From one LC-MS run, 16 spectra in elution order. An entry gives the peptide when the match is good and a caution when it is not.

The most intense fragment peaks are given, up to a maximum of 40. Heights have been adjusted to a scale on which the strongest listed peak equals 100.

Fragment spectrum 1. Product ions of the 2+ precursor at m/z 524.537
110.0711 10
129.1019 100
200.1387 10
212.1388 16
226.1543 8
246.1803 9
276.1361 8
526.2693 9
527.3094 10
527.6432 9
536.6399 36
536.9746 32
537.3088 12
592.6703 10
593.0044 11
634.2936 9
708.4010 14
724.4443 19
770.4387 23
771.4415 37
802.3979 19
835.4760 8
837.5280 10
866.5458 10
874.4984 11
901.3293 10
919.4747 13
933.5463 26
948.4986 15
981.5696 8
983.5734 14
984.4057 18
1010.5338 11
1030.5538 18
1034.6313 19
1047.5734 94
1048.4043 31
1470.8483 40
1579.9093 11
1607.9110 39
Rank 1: not identified
Neutral mass: 1047.059 Da

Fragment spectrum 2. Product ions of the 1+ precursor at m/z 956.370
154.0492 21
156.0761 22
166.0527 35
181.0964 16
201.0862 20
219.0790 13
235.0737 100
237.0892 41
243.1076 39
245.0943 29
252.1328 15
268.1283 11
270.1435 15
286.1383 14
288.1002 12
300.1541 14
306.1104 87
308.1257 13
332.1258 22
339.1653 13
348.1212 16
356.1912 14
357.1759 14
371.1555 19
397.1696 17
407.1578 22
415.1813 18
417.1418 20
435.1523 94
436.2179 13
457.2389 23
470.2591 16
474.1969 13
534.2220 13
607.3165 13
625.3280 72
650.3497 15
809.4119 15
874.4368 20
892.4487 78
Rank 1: TMSDDLGAM(ox), 0.80 or something unlisted, 0.20
Neutral mass: 955.363 Da
Ion assignments: b4 435.1523, y2 237.0892, y1 166.0527, a4 407.1578, b4-H2O 417.1418, y2-H2O 219.0790

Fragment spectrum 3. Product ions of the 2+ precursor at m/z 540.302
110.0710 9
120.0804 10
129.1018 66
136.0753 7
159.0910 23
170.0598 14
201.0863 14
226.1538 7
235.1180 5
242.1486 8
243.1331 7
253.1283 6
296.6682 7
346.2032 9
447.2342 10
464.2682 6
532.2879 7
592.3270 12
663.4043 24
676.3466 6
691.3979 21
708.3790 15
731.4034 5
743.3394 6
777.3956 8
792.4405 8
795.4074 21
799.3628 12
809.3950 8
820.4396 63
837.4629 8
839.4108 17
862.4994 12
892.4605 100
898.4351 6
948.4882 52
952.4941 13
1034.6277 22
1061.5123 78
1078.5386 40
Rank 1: GLRHQVEQL, 0.75 or something unlisted, 0.25
Neutral mass: 1078.589 Da
Ion assignments: y7-NH3 892.4605, b7 820.4396, b8 948.4882, a6 663.4043, b6 691.3979, b5 592.3270, b6++ 346.2032, imm(H) 110.0710, y2-H2O 242.1486, a7 792.4405, y2-NH3 243.1331, b5++ 296.6682, b4 464.2682

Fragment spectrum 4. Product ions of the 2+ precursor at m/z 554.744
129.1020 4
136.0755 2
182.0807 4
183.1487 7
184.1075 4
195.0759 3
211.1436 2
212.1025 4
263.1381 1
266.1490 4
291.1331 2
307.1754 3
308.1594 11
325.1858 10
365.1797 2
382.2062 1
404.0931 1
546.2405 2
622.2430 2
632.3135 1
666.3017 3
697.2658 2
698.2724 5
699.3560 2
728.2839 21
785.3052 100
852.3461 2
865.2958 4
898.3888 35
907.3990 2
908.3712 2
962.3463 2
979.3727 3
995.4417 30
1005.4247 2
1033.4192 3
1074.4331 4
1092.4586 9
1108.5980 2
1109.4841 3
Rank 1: no peptide assigned
Neutral mass: 1107.473 Da

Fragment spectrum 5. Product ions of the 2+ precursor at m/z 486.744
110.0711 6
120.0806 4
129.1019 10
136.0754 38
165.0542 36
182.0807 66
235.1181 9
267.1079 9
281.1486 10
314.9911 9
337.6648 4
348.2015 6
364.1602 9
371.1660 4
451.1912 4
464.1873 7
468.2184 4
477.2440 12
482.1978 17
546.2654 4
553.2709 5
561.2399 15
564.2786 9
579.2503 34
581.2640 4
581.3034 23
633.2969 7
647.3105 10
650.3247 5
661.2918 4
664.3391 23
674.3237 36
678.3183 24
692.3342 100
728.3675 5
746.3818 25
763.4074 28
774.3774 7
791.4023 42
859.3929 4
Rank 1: IPHESQVY, 0.98
Modified residues: none
Monoisotopic mass: 971.4712 Da
Intensity explained: 74%
Neutral mass: 971.473 Da
Ion assignments: b6 692.3342, y1 182.0807, b7 791.4023, imm(Y) 136.0754, b6-H2O 674.3237, int. PHESQ 579.2503, a7 763.4074, int. PHESQV 678.3183, a6 664.3391, int. HESQ 482.1978, b4 477.2440, y2 281.1486, int. PH 235.1181, int. PHE 364.1602, b5 564.2786, int. HE 267.1079, b7-NH3 774.3774, imm(H) 110.0711, b3 348.2015, y7 859.3929, b5-H2O 546.2654, int. PHES 451.1912, b6-H2O++ 337.6648

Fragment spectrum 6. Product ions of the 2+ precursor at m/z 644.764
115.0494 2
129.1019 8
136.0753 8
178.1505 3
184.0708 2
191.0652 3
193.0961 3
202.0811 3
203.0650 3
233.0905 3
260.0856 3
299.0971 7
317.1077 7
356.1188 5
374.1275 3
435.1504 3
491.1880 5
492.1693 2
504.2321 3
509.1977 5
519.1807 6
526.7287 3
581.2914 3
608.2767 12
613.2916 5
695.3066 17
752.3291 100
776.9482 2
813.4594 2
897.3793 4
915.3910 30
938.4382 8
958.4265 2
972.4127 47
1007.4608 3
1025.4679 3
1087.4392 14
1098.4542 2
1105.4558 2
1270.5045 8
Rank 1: GGSDGYGSGRGFGD, 0.99
Modified residues: none
Monoisotopic mass: 1287.5116 Da
Intensity explained: 78%
Neutral mass: 1287.513 Da
Ion assignments: y8 752.3291, y10 972.4127, y9 915.3910, y7 695.3066, y11 1087.4392, y6 608.2767, imm(Y) 136.0753, b4-H2O 299.0971, b4 317.1077, b6-H2O 519.1807, b5-H2O 356.1188, y9-H2O 897.3793, int. SD 203.0650, int. GSD 260.0856, y2 191.0652, b5 374.1275, b3 202.0811, b12 1098.4542, b2 115.0494, b3-H2O 184.0708

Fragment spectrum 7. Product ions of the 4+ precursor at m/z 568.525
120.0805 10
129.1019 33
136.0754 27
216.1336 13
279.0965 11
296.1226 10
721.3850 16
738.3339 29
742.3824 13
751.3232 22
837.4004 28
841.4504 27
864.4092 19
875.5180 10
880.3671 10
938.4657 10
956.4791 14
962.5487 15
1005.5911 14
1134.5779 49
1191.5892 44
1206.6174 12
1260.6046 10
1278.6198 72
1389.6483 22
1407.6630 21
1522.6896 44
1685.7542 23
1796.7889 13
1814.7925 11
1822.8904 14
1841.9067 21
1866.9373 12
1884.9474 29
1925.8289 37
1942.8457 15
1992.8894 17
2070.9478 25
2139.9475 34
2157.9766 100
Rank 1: not identified
Neutral mass: 2270.071 Da

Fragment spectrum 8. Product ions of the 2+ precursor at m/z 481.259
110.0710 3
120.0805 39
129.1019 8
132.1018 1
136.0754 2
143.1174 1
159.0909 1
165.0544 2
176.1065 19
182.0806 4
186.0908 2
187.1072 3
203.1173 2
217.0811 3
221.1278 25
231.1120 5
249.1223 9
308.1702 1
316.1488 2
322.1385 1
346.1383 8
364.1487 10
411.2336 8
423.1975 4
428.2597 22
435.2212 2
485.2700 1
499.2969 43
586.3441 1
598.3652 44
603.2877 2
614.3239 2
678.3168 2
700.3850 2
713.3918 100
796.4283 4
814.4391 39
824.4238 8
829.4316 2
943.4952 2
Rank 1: FTDVAPRGV, 0.98
Modified residues: none
Monoisotopic mass: 960.5029 Da
Intensity explained: 82%
Neutral mass: 960.503 Da
Ion assignments: y7 713.3918, y6 598.3652, y5 499.2969, y8 814.4391, imm(F) 120.0805, a2 221.1278, y4 428.2597, b3 364.1487, b2 249.1223, b3-H2O 346.1383, y4-NH3 411.2336, b2-H2O 231.1120, y8-H2O 796.4283, int. TD 217.0811, int. TDV 316.1488

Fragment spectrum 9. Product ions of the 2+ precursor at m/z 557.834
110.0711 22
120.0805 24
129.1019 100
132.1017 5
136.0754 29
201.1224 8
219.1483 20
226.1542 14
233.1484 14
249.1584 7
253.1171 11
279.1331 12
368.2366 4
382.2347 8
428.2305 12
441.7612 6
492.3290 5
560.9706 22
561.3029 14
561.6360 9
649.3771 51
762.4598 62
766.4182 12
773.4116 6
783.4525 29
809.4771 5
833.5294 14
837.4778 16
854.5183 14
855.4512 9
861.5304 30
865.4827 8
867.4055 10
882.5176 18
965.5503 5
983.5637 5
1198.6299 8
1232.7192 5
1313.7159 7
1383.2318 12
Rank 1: KILHYQVTL, 0.90
Modified residues: none
Monoisotopic mass: 1113.6546 Da
Intensity explained: 26%
Neutral mass: 1113.653 Da
Ion assignments: imm(Y) 136.0754, b6 783.4525, imm(H) 110.0711, b7 882.5176, a7 854.5183, y2 233.1484, b6-NH3 766.4182, b7-NH3 865.4827, b7++ 441.7612, b4 492.3290, y1 132.1017, b8-H2O 965.5503, b8 983.5637

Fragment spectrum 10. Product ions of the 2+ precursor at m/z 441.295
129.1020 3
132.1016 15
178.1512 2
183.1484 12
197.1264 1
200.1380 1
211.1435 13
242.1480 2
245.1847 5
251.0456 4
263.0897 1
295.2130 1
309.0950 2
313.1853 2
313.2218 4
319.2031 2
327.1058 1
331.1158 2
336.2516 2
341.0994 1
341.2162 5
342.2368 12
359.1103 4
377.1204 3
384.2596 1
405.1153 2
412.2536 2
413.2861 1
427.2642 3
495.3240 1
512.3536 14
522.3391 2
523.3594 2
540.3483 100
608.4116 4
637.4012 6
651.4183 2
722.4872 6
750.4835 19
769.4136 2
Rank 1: KAIGAVPLI, 0.75 or LKANLPLL, 0.15
Neutral mass: 880.575 Da
Ion assignments for the leading candidate: b6 540.3483, b8 750.4835, y1 132.1016, a6 512.3536, int. PL 211.1435, int. PL-CO 183.1484, y3 342.2368, b7 637.4012, a8 722.4872, int. IGAV 341.2162, y2 245.1847, b3 313.2218, int. AIGA 313.1853, b7++ 319.2031, int. AIG 242.1480, b6-H2O 522.3391, int. VP 197.1264, b3-H2O 295.2130, b2 200.1380

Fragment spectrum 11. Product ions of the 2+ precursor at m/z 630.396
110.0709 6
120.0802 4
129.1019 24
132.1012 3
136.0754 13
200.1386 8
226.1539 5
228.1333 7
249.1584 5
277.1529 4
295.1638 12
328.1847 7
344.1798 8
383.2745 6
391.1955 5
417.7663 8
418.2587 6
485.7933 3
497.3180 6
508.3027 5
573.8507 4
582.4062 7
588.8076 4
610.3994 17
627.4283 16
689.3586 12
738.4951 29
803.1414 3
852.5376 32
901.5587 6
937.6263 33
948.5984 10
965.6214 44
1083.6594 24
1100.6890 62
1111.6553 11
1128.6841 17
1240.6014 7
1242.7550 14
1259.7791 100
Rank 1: RLINLKNLYL, 0.99
Modified residues: none
Monoisotopic mass: 1258.7761 Da
Intensity explained: 71%
Neutral mass: 1258.777 Da
Ion assignments: prec 1259.7791, a9 1100.6890, b8 965.6214, a8 937.6263, b7 852.5376, b6 738.4951, b5 610.3994, b9 1128.6841, imm(Y) 136.0754, y2 295.1638, b9-NH3 1111.6553, b8-NH3 948.5984, b7-H2O++ 417.7663, a5 582.4062, b7-NH3++ 418.2587, b4 497.3180, b3 383.2745, int. NLY 391.1955, y2-H2O 277.1529, y1 132.1012

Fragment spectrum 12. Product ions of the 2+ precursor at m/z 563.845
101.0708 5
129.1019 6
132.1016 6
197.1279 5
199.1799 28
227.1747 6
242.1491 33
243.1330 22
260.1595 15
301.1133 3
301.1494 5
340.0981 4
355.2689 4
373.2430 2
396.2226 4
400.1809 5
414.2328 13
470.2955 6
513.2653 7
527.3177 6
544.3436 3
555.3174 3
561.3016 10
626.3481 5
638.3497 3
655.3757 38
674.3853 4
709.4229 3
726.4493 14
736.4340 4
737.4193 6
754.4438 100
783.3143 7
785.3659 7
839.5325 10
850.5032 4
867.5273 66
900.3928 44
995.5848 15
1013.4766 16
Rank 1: KLIDGQVIQL, 0.99
Modified residues: none
Monoisotopic mass: 1125.6758 Da
Intensity explained: 74%
Neutral mass: 1125.675 Da
Ion assignments: b7 754.4438, b8 867.5273, b6 655.3757, y2-H2O 242.1491, int. LI-CO 199.1799, y2-NH3 243.1330, y2 260.1595, b9 995.5848, a7 726.4493, a8 839.5325, b7-NH3 737.4193, y1 132.1016, int. LI 227.1747, b4 470.2955, b5 527.3177, int. DGQV 400.1809, imm(Q) 101.0708, b3 355.2689, b8-NH3 850.5032, b7-H2O 736.4340, b6-NH3 638.3497, int. DGQ 301.1133, y3 373.2430

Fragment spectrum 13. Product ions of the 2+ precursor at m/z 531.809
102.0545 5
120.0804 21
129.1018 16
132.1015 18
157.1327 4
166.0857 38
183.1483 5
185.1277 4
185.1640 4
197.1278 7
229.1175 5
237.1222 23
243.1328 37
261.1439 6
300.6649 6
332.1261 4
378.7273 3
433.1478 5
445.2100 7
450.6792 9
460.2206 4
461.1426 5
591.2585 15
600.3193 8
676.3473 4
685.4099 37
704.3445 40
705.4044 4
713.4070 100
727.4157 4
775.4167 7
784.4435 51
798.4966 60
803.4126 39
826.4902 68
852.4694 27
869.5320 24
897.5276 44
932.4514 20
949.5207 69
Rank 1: none found
Neutral mass: 1061.603 Da

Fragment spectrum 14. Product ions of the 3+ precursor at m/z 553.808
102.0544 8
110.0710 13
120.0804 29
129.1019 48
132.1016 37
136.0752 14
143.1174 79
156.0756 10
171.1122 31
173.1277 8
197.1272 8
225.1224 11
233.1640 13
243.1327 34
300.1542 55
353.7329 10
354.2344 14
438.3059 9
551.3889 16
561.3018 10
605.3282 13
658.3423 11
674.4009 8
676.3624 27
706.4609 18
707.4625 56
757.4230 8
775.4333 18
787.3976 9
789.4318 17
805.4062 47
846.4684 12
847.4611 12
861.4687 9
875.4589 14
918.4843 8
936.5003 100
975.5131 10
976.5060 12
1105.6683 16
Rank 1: none found
Neutral mass: 1658.402 Da

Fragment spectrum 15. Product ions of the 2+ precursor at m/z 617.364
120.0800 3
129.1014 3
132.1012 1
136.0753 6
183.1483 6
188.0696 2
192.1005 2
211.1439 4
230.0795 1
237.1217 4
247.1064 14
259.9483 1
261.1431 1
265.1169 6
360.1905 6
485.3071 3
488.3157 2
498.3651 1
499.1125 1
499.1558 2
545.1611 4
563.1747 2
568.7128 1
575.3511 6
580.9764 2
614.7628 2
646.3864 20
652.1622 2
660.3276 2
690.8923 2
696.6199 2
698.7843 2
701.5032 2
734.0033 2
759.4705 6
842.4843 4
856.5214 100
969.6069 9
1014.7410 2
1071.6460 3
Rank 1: YTLPIASSIRL, 0.99
Modified residues: none
Monoisotopic mass: 1232.7129 Da
Intensity explained: 80%
Neutral mass: 1232.713 Da
Ion assignments: y8 856.5214, y6 646.3864, b2-H2O 247.1064, y9 969.6069, y5 575.3511, int. LP-CO 183.1483, imm(Y) 136.0753, b2 265.1169, b3-H2O 360.1905, y7 759.4705, int. LP 211.1439, a2 237.1217, y9++ 485.3071, y4 488.3157, y1 132.1012

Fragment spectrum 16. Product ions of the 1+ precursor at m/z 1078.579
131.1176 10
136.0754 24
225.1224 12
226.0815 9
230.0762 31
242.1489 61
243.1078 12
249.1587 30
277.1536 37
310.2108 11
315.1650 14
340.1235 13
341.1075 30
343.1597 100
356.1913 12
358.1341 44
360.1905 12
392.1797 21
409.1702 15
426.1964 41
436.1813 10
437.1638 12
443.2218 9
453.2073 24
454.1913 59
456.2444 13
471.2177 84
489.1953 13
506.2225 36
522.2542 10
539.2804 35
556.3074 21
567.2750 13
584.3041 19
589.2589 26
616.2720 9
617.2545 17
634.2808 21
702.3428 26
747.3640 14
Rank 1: LQNDLYITV, 0.90
Modified residues: none
Monoisotopic mass: 1077.5706 Da
Intensity explained: 53%
Neutral mass: 1077.572 Da
Ion assignments: int. NDL 343.1597, b4 471.2177, b2 242.1489, b4-NH3 454.1913, int. QND 358.1341, int. NDLY 506.2225, b4-H2O 453.2073, imm(Y) 136.0754, a5 556.3074, int. DLY 392.1797, b5 584.3041, b6 747.3640, b5-NH3 567.2750, b3 356.1913, a4 443.2218

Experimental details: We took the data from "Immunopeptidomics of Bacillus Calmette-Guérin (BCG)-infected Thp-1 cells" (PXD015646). The sample: organism: Homo sapiens infected with Mycobacterium bovis BCG; strain: THP-1; material: macrophage-like cells (PMA-differentiated); treatment: infection with BCG-GFP; extract: HLA class I-bound peptides (W6/32 immunoprecipitation); fraction: pooled even HPLC fractions. No protease was used to prepare these peptides. The instrument used was Orbitrap Fusion Lumos.